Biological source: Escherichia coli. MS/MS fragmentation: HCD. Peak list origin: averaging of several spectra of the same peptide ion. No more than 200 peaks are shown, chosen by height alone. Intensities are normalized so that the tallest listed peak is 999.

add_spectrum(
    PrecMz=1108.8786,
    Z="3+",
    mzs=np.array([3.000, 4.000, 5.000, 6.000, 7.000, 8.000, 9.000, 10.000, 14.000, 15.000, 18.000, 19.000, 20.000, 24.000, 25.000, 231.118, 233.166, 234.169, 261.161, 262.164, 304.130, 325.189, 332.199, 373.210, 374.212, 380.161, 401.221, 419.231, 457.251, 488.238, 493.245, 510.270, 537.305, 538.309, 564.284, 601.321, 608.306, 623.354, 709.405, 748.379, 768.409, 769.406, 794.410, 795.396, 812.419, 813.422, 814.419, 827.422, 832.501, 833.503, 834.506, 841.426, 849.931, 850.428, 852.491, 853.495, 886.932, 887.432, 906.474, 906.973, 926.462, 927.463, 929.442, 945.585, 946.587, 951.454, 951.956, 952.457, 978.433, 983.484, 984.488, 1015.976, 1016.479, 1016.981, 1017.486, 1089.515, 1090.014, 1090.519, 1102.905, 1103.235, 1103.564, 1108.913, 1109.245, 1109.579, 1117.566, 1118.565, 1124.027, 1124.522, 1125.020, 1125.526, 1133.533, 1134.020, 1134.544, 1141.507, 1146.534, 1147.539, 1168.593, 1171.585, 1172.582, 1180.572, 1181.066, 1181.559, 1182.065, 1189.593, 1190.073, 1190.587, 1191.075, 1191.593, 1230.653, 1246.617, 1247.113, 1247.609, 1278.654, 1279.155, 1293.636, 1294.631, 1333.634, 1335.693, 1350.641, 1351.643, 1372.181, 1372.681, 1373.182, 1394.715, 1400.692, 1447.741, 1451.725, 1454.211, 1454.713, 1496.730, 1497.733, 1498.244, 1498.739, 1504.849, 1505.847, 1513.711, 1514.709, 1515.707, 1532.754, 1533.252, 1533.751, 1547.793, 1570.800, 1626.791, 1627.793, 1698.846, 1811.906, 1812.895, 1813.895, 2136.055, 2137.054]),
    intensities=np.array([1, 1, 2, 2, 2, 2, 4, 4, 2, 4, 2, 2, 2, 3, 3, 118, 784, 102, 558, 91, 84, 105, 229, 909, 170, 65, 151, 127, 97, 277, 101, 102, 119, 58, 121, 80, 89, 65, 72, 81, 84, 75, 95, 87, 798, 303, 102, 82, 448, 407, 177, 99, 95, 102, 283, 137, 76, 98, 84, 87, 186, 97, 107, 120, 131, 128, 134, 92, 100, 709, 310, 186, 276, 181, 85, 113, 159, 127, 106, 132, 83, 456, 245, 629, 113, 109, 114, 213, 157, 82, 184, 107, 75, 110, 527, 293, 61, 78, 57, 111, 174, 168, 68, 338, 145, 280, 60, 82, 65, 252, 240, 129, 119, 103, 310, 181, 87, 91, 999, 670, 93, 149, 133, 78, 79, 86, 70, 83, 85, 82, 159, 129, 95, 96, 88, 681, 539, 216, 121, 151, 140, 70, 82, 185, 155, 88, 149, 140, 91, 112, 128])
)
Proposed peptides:
* FIASYGTSYKAPNLGQLYGFYGNPNLDPEK	very strong, 99%
Modified residues: none; Bond coverage: 16 of 29; Species: Escherichia coli; Order not shown by the fragments: F1-I2, G6-A11, P12-N13, L14-G15, G19-Y21, P24-N25, P28-K30
Marked peaks: 233.166 a2, 234.169 a2 13C, 261.161 b2, 262.164 b2 13C, 325.189 int(PNL), 332.199 b3, 373.210 y3, 374.212 y3 13C, 401.221 b4-H2O, 419.231 b4, 488.238 y4, 510.270 int(PNLGQ), 564.284 b5-H2O, 601.321 y5, 623.354 int(PNLGQL), 748.379 b14-H2O^2, 794.410 y7-H2O, 795.396 y7-NH3, 812.419 y7, 813.422 y7 13C, 814.419 y7 13C2, 841.426 b16-NH3^2, 849.931 b16^2, 850.428 b16^2 13C, 906.474 b17^2, 906.973 b17^2 13C, 926.462 y8, 927.463 y8 13C, 983.484 y9, 984.488 y9 13C, 1171.585 b21^2, 1189.593 b11, 1190.587 b11 13C, 1191.593 b11 13C2, 1350.641 y12, 1351.643 y12 13C, 1372.181 y25^2, 1372.681 a13, 1400.692 b13, 1513.711 y13, 1514.709 y13 13C, 1515.707 y13 13C2, 1532.754 y28^2, 1533.252 y28^2 13C, 1533.751 y28^2 13C2, 1570.800 b15, 1626.791 y14, 1627.793 y14 13C, 1698.846 b16, 2136.055 y19, 2137.054 y19 13C